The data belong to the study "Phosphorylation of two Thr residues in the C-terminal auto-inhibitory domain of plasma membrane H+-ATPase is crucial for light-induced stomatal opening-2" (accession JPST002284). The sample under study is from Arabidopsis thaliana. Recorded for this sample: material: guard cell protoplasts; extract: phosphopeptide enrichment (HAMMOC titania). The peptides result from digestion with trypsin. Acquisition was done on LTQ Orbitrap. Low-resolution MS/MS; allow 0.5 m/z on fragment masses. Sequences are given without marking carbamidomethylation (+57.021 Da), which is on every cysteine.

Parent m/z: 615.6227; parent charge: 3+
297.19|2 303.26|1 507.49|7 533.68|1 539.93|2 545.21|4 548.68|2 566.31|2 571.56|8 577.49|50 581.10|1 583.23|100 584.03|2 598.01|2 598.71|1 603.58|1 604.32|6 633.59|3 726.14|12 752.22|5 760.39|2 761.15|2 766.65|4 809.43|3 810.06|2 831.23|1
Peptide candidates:
#1 NLS[Phospho]GKAETMSTNVERK	85%
Mods: phosphorylation on S3; Formula: C71H126N23O30PS; Calculated monoisotopic mass: 1843.8499 Da; Cleavages seen: 4 of 15; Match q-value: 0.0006; Neutral mass: 1843.846 Da; Stretches of unproven order: G4-K5, A6-K16
Ions assigned: {"y11++": 633.59, "y13++": 726.14, "y14++": 809.43, "y15+++": 577.49, "y14-H3PO4++": 760.39, "b3-H3PO4": 297.19, "p-H3PO4+++": 583.23}